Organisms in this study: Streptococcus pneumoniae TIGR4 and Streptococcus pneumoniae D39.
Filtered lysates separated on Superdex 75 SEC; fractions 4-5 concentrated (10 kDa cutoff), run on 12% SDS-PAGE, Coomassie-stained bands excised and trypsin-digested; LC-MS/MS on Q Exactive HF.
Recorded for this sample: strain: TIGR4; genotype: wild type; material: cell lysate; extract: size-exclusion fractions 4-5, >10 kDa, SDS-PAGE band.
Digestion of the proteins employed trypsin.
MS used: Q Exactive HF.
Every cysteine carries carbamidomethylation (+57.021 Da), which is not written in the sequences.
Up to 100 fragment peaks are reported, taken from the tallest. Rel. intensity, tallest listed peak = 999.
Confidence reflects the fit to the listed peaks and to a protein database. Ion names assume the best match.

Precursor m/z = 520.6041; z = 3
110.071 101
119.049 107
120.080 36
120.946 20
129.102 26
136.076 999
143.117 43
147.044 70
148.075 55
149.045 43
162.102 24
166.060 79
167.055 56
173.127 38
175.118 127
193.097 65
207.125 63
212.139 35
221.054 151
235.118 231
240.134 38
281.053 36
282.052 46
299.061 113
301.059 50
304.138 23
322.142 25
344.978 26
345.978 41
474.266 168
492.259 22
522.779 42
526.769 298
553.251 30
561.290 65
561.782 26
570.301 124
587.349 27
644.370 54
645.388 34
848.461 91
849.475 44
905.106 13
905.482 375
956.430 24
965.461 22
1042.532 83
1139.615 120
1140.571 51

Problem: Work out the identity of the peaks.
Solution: immonium H = 110.071, immonium F = 120.080, immonium Y = 136.076, y1 = 175.118, a2 = 193.097, internal PH-CO = 207.125, internal PH = 235.118, b3 = 322.142, y4 = 474.266, internal PHGGFG = 553.251, y11-H2O(2+) = 561.290, y11-NH3(2+) = 561.782, y11(2+) = 570.301, y5 = 587.349, y6 = 644.370, y8 = 848.461, y9 = 905.482, y10 = 1042.532

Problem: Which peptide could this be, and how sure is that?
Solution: YGTVPHGGFGIGIER
P(correct): 99%
Alternatives: none

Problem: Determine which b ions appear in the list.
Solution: b3.

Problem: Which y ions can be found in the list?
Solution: y1, y4, y5, y6, y8, y9, y10 and y11.

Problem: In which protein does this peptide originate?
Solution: Asparagine--tRNA ligase (asnS, Q04JK7, Streptococcus pneumoniae), residues 407 to 421.

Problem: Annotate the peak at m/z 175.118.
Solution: The peak at m/z 175.118 comes from y1, that is, the last residue (R), charge 1+.